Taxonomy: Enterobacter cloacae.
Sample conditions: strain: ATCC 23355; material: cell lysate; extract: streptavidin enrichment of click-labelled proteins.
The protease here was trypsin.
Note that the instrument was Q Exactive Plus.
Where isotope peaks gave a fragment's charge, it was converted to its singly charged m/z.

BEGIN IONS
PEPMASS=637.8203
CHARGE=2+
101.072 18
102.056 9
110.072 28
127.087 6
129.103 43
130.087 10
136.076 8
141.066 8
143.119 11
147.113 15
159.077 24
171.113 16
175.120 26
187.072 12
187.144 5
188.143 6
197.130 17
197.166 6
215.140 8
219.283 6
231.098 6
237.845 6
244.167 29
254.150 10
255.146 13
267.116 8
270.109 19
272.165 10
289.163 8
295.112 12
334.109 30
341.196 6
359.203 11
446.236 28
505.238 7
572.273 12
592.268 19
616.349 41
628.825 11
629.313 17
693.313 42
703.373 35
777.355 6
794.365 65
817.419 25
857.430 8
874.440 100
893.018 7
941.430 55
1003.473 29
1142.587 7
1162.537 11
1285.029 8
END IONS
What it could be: {"LGTEGNSGISSPR": "99%"}
Molecular formula: C51H87N17O21; Matched intensity: 50%; Bonds covered: 10 of 12; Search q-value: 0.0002; Neutral mass: 1273.626 Da; Residues the ladder does not order: L1-G2, G8-I9
Labelled peaks: 102.056 = imm(E) | 141.066 = int GT-H2O | 143.119 = a2 | 159.077 = int GT | 171.113 = b2 | 175.120 = y1 | 187.072 = int EG | 231.098 = int TE | 244.167 = a3 | 254.150 = b3-H2O | 255.146 = y2-NH3 | 272.165 = b3 | 341.196 = y3-H2O | 359.203 = y3 | 446.236 = y4 | 572.273 = b6 | 616.349 = y6 | 628.825 = precursor-H2O++ | 629.313 = precursor-NH3++ | 703.373 = y7 | 817.419 = y8 | 874.440 = y9 | 1003.473 = b11